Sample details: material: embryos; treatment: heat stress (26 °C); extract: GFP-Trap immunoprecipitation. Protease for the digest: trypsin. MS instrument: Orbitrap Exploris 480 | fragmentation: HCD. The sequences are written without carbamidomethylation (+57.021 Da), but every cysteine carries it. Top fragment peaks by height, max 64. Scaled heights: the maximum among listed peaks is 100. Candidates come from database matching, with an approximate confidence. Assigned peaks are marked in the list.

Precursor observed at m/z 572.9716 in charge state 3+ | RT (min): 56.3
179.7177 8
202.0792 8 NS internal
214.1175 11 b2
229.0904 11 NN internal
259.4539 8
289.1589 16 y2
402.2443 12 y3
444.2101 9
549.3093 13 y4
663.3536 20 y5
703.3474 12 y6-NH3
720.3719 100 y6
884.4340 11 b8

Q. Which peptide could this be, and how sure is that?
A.
* VNSELLNNLGNFINR: 99%

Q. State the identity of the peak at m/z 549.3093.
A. The peak at m/z 549.3093 is y4: the last 4 residues (FINR), charge 1+.